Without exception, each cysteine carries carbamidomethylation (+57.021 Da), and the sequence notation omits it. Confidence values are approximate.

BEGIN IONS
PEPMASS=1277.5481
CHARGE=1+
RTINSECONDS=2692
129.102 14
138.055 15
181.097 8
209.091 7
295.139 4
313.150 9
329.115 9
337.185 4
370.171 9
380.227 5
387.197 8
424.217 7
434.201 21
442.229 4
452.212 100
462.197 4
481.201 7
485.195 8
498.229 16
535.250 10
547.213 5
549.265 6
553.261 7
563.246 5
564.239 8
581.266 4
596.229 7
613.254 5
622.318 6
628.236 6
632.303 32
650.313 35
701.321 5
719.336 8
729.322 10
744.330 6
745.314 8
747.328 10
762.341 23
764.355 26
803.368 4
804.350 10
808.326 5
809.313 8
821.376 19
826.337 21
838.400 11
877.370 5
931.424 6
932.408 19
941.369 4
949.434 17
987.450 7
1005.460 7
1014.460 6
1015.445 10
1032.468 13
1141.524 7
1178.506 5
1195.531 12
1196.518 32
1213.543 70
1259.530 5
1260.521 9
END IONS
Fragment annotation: y2 329.115, y5 628.236, y7 826.337, y8 941.369, b2 209.091, b3 337.185, b4 452.212, b5 549.265, b6 650.313, b7 764.355, b8 821.376, b9 949.434, y5-CH4SO 564.239, y7-CH4SO 762.341, y7-H2O 808.326, y7-NH3 809.313, y8-CH4SO 877.370, y9-CH4SO 1005.460, b6-H2O 632.303, b7-NH3 747.328, b8-H2O 803.368, b8-NH3 804.350, b9-H2O 931.424, b9-NH3 932.408, b10-CH4SO 1032.468, a2 181.097, a4 424.217, a6 622.318, precursor-CH4SO 1213.543, precursor-H2O 1259.530, precursor-NH3 1260.521, internal PTN-H2O 295.139, internal PTN 313.150, internal PTNG 370.171, internal KDPT 442.229, internal PTNGQ 498.229
What it could be:
* [Gln->pyro-Glu]-QPKDPTNGQM[Oxidation]Y	99%
Elemental formula: C54H80N14O20S
Precursor error: +1.1 ppm
Share of listed intensity explained: 69%
Backbone bonds with an ion: 8 of 10
Observed mass: 1276.541 Da
Order taken from the database: Q1-P2, M10-Y11

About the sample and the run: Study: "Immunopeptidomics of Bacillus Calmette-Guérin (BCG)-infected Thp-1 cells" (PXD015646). The sample: organism: Homo sapiens infected with Mycobacterium bovis BCG; strain: THP-1; material: macrophage-like cells (PMA-differentiated); treatment: infection with BCG-GFP; extract: HLA class I-bound peptides (W6/32 immunoprecipitation); fraction: pooled even HPLC fractions. No protease digestion was performed before the peptides were measured. For these measurements the instrument was Orbitrap Fusion Lumos.